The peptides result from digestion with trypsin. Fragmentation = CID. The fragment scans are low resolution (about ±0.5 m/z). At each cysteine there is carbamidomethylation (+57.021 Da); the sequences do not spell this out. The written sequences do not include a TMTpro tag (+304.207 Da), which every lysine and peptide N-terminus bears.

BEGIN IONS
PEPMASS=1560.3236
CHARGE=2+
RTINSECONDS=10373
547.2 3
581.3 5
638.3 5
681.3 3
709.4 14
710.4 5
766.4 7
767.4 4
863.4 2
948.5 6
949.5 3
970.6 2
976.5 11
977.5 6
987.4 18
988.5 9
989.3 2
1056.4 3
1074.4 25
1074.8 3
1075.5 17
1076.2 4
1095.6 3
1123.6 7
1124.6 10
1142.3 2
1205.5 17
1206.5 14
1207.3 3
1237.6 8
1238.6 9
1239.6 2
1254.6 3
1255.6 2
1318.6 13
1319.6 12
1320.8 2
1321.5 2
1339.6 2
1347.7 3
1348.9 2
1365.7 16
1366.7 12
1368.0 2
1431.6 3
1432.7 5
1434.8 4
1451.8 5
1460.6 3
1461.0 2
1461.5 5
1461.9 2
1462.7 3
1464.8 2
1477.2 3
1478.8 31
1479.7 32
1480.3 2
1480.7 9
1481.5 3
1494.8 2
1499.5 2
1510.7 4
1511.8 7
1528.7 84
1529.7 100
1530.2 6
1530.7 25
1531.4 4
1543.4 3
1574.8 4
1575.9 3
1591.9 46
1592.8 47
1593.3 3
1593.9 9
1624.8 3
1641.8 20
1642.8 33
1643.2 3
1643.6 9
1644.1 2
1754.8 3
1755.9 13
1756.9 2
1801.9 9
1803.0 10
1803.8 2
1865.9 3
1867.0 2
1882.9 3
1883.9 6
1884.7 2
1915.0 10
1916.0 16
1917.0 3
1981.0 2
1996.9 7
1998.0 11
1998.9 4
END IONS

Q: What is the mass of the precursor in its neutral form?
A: The value is 3118.633 Da, the product of (m/z − 1.00728) and 2.

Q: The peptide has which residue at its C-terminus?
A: R, that is, arginine.

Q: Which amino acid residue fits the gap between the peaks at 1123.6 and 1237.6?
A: The match is asparagine (N): gap 114.0, residue mass 114.0.

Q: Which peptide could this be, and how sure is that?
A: EFGAGPLFNQILPLLMSPTLEDQER
Confidence: very high, 99%

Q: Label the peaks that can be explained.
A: 1528.7 -> y13, 1592.8 -> b12+i, 1591.9 -> b12, 1479.7 -> b11+i, 1478.8 -> b11, 1074.4 -> y9, 1641.8 -> y14, 987.4 -> y8, 1205.5 -> y10, 1365.7 -> b10, 1206.5 -> y10+i, 709.4 -> b4, 1318.6 -> y11, 1366.7 -> b10+i, 1319.6 -> y11+i, 976.5 -> b7, 1803.0 -> b14+i, 1915.0 -> b15, 988.5 -> y8+i, 1801.9 -> b14, 1237.6 -> b9, 766.4 -> b5, 1123.6 -> b8, 948.5 -> a7, 977.5 -> b7+i, 581.3 -> b2, 638.3 -> b3, 710.4 -> b4+i, 1574.8 -> b12-17, 1510.7 -> y13-18, 767.4 -> b5+i, 1865.9 -> y16-17, 1095.6 -> a8, 681.3 -> a4, 1882.9 -> y16, 547.2 -> y4, 1624.8 -> y14-17, 1347.7 -> b10-18, 1431.6 -> y12, 1575.9 -> b12-17+i, 1056.4 -> y9-18, 1867.0 -> y16-17+i, 1348.9 -> b10-18+i, 863.4 -> b6

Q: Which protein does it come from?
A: Splicing factor 3B subunit 1 (SF3B1, O75533), residues 525 to 549.

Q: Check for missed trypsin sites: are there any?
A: None were missed.

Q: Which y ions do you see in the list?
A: y4, y8, y9, y10, y11, y12, y13, y14 and y16.